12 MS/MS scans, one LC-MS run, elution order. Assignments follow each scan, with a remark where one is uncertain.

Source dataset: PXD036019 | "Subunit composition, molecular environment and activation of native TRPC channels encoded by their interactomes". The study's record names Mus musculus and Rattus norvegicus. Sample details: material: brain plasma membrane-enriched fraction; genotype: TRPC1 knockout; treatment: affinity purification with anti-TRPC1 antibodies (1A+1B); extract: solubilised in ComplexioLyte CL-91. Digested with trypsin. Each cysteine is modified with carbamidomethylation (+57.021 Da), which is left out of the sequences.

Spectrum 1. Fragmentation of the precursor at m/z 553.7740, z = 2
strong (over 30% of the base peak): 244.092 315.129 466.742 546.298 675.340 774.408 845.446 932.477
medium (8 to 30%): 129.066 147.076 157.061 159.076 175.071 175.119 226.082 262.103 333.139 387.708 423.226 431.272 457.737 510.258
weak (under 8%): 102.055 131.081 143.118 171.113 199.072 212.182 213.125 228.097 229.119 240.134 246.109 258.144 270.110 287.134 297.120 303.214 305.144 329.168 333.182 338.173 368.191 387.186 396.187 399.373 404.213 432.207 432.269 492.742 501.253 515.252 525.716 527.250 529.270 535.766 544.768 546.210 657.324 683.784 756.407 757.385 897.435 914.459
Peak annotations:
175.12  y1 +R
303.21  y2 +K
431.27  y3 +Q
546.30  y4 +D
675.34  y5 +E
338.17  y5++
774.41  y6 +V
387.71  y6++
845.45  y7 +A
423.23  y7++
932.48  y8 +S
466.74  y8++
510.26  y9++ +S
175.07  b2 +SS
262.10  b3 +S
333.14  b4 +A
432.21  b5 +V
529.27  y4-NH3
657.32  y5-H2O
329.17  y5-H2O++
757.39  y6-NH3
914.46  y8-H2O
457.74  y8-H2O++
501.25  y9-H2O++
157.06  b2-H2O
244.09  b3-H2O
315.13  b4-H2O
147.08  a2
305.14  a4
404.21  a5
544.77  parent-H2O++
131.08  internal SA-CO
143.12  internal AV-CO
159.08  internal SA
171.11  internal AV
228.10  internal SSA-H2O
229.12  internal VE
240.13  internal SAV-H2O
246.11  internal SSA
258.14  internal SAV
387.19  internal SAVE
102.06  immonium E
432.27  y3 isotope
Plausible peptides:
1. SSSAVEDQKR (secure, 99%)
Calculated mass: 1105.5364 Da
Observed mass: 1105.533 Da
Order taken from the database: none

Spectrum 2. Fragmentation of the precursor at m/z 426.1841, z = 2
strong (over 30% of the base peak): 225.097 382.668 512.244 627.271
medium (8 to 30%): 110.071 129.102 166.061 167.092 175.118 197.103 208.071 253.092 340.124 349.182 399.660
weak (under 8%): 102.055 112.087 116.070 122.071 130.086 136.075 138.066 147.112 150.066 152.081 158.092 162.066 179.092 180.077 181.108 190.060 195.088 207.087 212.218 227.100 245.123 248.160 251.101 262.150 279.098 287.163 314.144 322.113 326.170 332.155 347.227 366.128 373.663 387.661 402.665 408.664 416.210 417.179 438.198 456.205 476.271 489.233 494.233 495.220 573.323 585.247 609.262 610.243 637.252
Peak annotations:
175.12  y1 +R
262.15  y2 +S
349.18  y3 +S
512.24  y4 +Y
627.27  y5 +D
382.67  y6++ +H
225.10  b2 +SH
340.12  b3 +D
158.09  y1-NH3
245.12  y2-NH3
332.16  y3-NH3
494.23  y4-H2O
495.22  y4-NH3
609.26  y5-H2O
610.24  y5-NH3
373.66  y6-H2O++
207.09  b2-H2O
322.11  b3-H2O
197.10  a2
417.18  parent-H2O++
251.10  internal YS
253.09  internal HD
279.10  internal DY
366.13  internal DYS
110.07  immonium H
112.09  immonium R-NH3
136.08  immonium Y
Plausible peptides:
1. SHDYSSR (secure, 99%)
Calculated mass: 850.3569 Da
Observed mass: 850.354 Da
Order taken from the database: none

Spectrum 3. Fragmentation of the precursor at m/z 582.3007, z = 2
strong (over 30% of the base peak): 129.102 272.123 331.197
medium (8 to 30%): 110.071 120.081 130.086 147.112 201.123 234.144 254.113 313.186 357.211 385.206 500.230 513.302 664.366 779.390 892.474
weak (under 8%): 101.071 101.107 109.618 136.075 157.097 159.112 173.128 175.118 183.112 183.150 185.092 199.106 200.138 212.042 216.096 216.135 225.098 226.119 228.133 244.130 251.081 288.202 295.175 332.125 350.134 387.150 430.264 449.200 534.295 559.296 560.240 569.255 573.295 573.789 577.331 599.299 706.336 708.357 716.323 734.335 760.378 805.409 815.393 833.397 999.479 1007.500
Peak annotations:
147.11  y1 +K
234.14  y2 +S
331.20  y3 +P
430.26  y4 +V
577.33  y5 +F
664.37  y6 +S
779.39  y7 +D
892.47  y8 +I
1007.50  y9 +D
157.10  b1 +(fo)-K
272.12  b2 +D
385.21  b3 +I
500.23  b4 +D
734.34  b6 +SF
833.40  b7 +V
130.09  y1-NH3
216.14  y2-H2O
313.19  y3-H2O
254.11  b2-H2O
569.26  b5-H2O
716.32  b6-H2O
815.39  b7-H2O
999.48  b9-H2O
129.10  a1
244.13  a2
357.21  a3
706.34  a6
805.41  a7
573.30  parent-H2O++
573.79  parent-NH3++
185.09  internal PS
332.13  internal DSF-H2O
350.13  internal DSF
449.20  internal DSFV
101.11  immonium K
120.08  immonium F
Plausible peptides:
1. (fo)-KDIDSFVPSK (probable, 90%)
Calculated mass: 1162.5870 Da
Observed mass: 1162.587 Da
Order taken from the database: none

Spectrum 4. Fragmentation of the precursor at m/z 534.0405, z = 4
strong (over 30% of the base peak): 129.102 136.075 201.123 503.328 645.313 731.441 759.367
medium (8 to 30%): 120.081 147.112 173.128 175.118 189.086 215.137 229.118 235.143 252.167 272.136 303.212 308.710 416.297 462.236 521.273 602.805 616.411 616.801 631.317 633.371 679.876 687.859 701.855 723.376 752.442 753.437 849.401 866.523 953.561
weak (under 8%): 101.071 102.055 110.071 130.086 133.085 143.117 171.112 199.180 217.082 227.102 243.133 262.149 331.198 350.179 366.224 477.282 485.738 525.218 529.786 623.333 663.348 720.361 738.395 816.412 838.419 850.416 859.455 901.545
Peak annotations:
175.12  y1 +R
303.21  y2 +K
416.30  y3 +I
503.33  y4 +S
252.17  y4++
616.41  y5 +L
308.71  y5++
731.44  y6 +D
366.22  y6++
901.55  y8 +GL
272.14  b2 +(fo)-SR
350.18  b6++
485.74  b9++ +PSS
616.80  b11++ +VY
645.31  b12++ +G
701.86  b13++ +L
759.37  b14++ +D
850.42  b16-H2O++
529.79  parent-NH3++++
143.12  internal GL-CO
171.11  internal GL
173.13  internal LS-CO
201.12  internal LS
229.12  internal LD
136.08  immonium Y
Plausible peptides:
1. (fo)-SRPSSRPSSVYGLDLSIKR (uncertain, 55%)
2. S(fo)RPSSRPSSVYGLDLSIKR (outside chance, 20%)
3. SRPS(fo)SRPSSVYGLDLSIKR (outside chance, 5%)
4. SRPSS(fo)RPSSVYGLDLSIKR (outside chance, 5%)
Observed mass: 2132.133 Da

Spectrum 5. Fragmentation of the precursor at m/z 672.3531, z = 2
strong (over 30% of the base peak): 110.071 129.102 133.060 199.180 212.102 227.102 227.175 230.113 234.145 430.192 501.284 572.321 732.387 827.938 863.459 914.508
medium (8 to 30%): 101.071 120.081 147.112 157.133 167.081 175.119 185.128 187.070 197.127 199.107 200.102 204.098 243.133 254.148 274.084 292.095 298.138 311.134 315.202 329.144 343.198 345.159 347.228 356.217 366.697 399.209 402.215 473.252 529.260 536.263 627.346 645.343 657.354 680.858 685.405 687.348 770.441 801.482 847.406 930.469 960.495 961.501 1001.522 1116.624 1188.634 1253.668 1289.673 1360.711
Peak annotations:
133.06  y1 +N
204.10  y2 +A
430.19  y4 +PE
529.26  y5 +V
657.35  y6 +K
770.44  y7 +L
930.47  y8 +C
230.11  b3 +ASA
343.20  b4 +L
687.35  b7 +ACL
914.51  b9 +KV
187.07  y2-NH3
212.10  b3-H2O
315.20  a4
298.14  internal PEA
345.16  internal LAC
402.22  internal CLK
473.25  internal ACLK
501.28  internal CLKV
Plausible peptides:
1. ASALACLKVPEAN (secure, 99%)
Calculated mass: 1342.6915 Da
Observed mass: 1342.692 Da
Order taken from the database: A1-A3, P10-E11

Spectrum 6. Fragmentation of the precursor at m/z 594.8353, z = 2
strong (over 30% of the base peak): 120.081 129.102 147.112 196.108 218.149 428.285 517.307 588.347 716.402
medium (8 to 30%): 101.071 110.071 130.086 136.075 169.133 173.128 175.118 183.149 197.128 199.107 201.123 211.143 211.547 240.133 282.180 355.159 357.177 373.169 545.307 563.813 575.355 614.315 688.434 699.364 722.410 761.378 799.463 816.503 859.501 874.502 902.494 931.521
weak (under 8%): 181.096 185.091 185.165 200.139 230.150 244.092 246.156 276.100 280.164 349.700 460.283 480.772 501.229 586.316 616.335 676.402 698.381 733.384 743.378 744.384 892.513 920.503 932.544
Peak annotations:
147.11  y1 +K
218.15  y2 +A
428.29  y4 +PL
575.36  y5 +F
688.43  y6 +L
816.50  y7 +Q
931.52  y8 +D
373.17  b3 +(fo)-TKD
501.23  b4 +Q
614.32  b5 +L
761.38  b6 +F
129.10  y1-H2O
130.09  y1-NH3
200.14  y2-H2O
201.12  y2-NH3
799.46  y7-NH3
240.13  b2-H2O
355.16  b3-H2O
743.38  b6-H2O
230.15  a2
733.38  a6
586.32  parent-NH3++
282.18  internal PLA
357.18  internal DQL
101.07  immonium Q
120.08  immonium F
Plausible peptides:
1. (fo)-TKDQLFPLAK (probable, 85%)
Calculated mass: 1187.6550 Da
Observed mass: 1187.656 Da
Order taken from the database: T1-K2, P7-L8

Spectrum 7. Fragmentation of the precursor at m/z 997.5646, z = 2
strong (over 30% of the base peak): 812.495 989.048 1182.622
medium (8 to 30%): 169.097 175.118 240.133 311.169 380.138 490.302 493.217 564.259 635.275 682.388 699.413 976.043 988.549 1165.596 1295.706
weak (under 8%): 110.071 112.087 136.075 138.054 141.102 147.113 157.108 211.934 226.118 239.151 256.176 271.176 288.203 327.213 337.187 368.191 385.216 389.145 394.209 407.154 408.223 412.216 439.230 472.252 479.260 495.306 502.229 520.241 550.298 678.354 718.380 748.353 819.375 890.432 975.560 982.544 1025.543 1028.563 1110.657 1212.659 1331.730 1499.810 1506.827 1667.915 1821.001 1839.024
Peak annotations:
175.12  y1 +R
288.20  y2 +I
699.41  y6
812.50  y7 +I
1028.56  y9 +TD
1331.73  y12 +GVF
1499.81  y14 +PA
1667.92  y16 +PA
256.18  b2 +RV
327.21  b3 +A
495.31  b5 +PA
1182.62  b12
1295.71  b13 +I
157.11  y1-H2O
271.18  y2-NH3
385.22  y3-NH3
472.25  y4-NH3
682.39  y6-NH3
239.15  b2-NH3
1165.60  b12-NH3
988.55  parent-H2O++
989.05  parent-NH3++
141.10  internal AP-CO
169.10  internal AP
226.12  internal PAG
240.13  internal APA
337.19  internal APAP
394.21  internal PAPAG
412.22  internal PISN
112.09  immonium R-NH3
Plausible peptides:
1. RVAPAPAGVFTDIPISNIR (secure, 99%)
Calculated mass: 1993.1109 Da
Observed mass: 1993.115 Da
Order taken from the database: R1-V2, P4-A5, P6-A7, G8-F10, T11-D12, P14-N17

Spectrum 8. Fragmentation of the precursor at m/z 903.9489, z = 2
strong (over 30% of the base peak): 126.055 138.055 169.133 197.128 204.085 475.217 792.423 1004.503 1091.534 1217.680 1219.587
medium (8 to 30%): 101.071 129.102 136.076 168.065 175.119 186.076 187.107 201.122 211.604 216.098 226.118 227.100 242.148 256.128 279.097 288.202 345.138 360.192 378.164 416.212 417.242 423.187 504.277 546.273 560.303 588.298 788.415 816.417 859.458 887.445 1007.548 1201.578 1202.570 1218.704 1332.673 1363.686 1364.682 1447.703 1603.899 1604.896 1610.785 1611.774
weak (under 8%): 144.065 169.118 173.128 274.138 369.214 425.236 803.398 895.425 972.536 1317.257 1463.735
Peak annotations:
175.12  y1 +R
288.20  y2 +L
417.24  y3 +E
792.42  y6 +FVE
1004.50  y8 +PD
1091.53  y9 +S
1219.59  y10 +Q
1332.67  y11 +I
1447.70  y12 +D
1610.79  y13 +Y
197.13  b2 +PV
360.19  b3 +Y
475.22  b4 +D
588.30  b5 +I
803.40  b7 +QS
1201.58  y10-H2O
1202.57  y10-NH3
169.13  a2
560.30  a5
895.43  parent-NH3++
216.10  internal QS
242.15  internal IQ
279.10  internal YD
378.16  internal VYD
101.07  immonium Q
136.08  immonium Y
1611.77  y13 isotope
Plausible peptides:
1. PVYDIQSPDFVEELR (secure, 99%)
Calculated mass: 1805.8836 Da
Observed mass: 1805.883 Da
Order taken from the database: P1-V2, P8-D9, F10-E12

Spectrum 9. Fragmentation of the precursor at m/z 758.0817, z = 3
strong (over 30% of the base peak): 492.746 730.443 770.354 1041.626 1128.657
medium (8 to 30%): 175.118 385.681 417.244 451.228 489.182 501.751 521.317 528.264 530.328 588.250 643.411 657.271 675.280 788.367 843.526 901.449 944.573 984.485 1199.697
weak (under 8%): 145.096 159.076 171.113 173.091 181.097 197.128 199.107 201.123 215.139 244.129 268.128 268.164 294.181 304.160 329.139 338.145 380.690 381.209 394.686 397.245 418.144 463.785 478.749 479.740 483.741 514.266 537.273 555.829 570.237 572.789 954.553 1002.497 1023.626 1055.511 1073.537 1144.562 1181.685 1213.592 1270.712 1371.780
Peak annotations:
175.12  y1 +R
304.16  y2 +E
417.24  y3 +L
530.33  y4 +L
643.41  y5 +L
730.44  y6 +S
843.53  y7 +I
944.57  y8 +T
1041.63  y9 +P
521.32  y9++
1128.66  y10 +S
1199.70  y11 +A
1371.78  y13 +TA
418.14  b3 +(fo)-HDH
489.18  b4 +A
588.25  b5 +V
675.28  b6 +S
338.15  b6++
788.37  b7 +L
394.69  b7++
901.45  b8 +L
451.23  b8++
1002.50  b9 +T
501.75  b9++
1073.54  b10 +A
537.27  b10++
1144.56  b11 +A
572.79  b11++
463.79  y8-H2O++
555.83  y10-H2O++
1181.69  y11-H2O
570.24  b5-H2O
657.27  b6-H2O
329.14  b6-H2O++
770.35  b7-H2O
385.68  b7-H2O++
984.49  b9-H2O
492.75  b9-H2O++
528.26  b10-H2O++
1213.59  b12-H2O
145.10  internal TA-CO
159.08  internal AS
171.11  internal AV
173.09  internal TA
181.10  internal PT-H2O
197.13  internal LT-H2O
199.11  internal PT
201.12  internal SL
215.14  internal LT
244.13  internal TAA
Plausible peptides:
1. (fo)-HDHAVSLLTAASPTISLLLER (probable, 85%)
Calculated mass: 2271.2223 Da
Observed mass: 2271.223 Da
Order taken from the database: H1-H3

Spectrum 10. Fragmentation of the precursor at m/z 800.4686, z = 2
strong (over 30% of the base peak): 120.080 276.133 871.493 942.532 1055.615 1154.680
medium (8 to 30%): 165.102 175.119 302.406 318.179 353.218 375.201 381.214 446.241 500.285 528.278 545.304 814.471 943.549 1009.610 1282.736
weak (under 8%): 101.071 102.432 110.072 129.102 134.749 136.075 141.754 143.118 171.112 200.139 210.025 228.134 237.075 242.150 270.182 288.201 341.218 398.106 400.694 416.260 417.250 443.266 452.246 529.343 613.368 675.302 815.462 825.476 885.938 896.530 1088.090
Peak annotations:
175.12  y1 +R
288.20  y2 +L
416.26  y3 +Q
529.34  y4 +L
814.47  y7 +GT(fo)V
871.49  y8 +G
942.53  y9 +A
1055.62  y10 +L
1154.68  y11 +V
1282.74  y12 +Q
171.11  b2 +GL
318.18  b3 +F
446.24  b4 +Q
545.30  b5 +V
528.28  b5-NH3
143.12  a2
200.14  internal QV-CO
228.13  internal QV
242.15  internal LQ
276.13  internal FQ
341.22  internal QVL
375.20  internal FQV
101.07  immonium Q
120.08  immonium F
815.46  y7 isotope
943.55  y9 isotope
Plausible peptides:
1. GLFQVLAGGT(fo)VLQLR (probable, 85%)
Calculated mass: 1598.9144 Da
Observed mass: 1598.923 Da
Order taken from the database: G1-L2, G9-V11

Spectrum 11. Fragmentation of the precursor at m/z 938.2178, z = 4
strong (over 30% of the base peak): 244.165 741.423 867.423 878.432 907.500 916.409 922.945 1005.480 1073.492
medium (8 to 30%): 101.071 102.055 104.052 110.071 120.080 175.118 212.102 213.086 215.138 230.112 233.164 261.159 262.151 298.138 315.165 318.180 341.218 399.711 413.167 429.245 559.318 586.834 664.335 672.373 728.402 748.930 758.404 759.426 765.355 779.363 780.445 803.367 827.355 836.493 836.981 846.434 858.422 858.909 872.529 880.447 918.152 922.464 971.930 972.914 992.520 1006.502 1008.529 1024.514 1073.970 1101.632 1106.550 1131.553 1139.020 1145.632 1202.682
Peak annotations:
244.17  y2 +PK
429.25  y4 +GQ
741.42  y7 +PSK
1005.48  y9 +PS(ph)
803.37  y15++
916.41  y17++ +PE
1073.49  y20++ +SVQ
1139.02  y21++ +M
858.91  y33++++
261.16  b2 +LF
318.18  b3 +G
559.32  b6 +LGA
759.43  b8 +SL
872.53  b9 +L
1101.63  b11 +TQ
907.50  y9-H3PO4
867.42  y17-H3PO4++
971.93  y18-NH3++
1024.51  y20-H3PO4++
233.16  a2
212.10  internal TQ-H2O
215.14  internal LT
230.11  internal TQ
298.14  internal PEA
315.17  internal SVQ
413.17  internal PEAD
101.07  immonium Q
102.06  immonium E
104.05  immonium M
120.08  immonium F
Plausible peptides:
1. LFGLGASLLTQASTLMSVQPEADTQGQPS(ph)PSKGQPK (probable, 85%)
Calculated mass: 3748.8383 Da
Observed mass: 3748.842 Da
Order taken from the database: L1-F2, L4-A6, S7-L8, T10-Q11, A12-L15, S17-Q19, P20-E21, A22-Q27, P28-S29, P30-K32, G33-Q34, P35-K36

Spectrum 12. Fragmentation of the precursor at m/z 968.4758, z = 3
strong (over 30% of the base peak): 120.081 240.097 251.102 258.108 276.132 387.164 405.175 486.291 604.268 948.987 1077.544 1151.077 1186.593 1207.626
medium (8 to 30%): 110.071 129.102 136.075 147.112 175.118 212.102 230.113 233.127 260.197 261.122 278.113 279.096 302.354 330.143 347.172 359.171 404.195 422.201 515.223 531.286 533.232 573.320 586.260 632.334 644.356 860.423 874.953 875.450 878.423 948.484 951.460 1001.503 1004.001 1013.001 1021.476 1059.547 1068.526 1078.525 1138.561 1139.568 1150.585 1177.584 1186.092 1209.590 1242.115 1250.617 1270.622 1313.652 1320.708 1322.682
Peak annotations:
147.11  y1 +K
260.20  y2 +I
486.29  y4 +PE
573.32  y5 +S
644.36  y6 +A
1001.50  y9 +GHY
1138.56  y10 +H
1209.59  y11 +A
1322.68  y12 +L
874.95  y16++
948.48  y17++ +F
1150.59  y20++ +FEQ
1186.09  y21++ +A
258.11  b3 +(fo)-AGT
405.18  b4 +F
533.23  b5 +Q
604.27  b6 +A
129.10  y1-H2O
1004.00  y18-NH3++
1068.53  y19-NH3++
1177.58  y21-NH3++
240.10  b3-H2O
387.16  b4-H2O
515.22  b5-H2O
586.26  b6-H2O
230.11  a3
276.13  internal FQ
347.17  internal FQA
110.07  immonium H
120.08  immonium F
136.08  immonium Y
875.45  y16++ isotope
1139.57  y10 isotope
Plausible peptides:
1. (fo)-AGTFQAFEQFGQQLLAHGHYASPEIK (probable, 85%)
Calculated mass: 2902.4038 Da
Observed mass: 2902.406 Da
Order taken from the database: A1-T3, F7-Q9, G11-L14, G18-Y20, P23-E24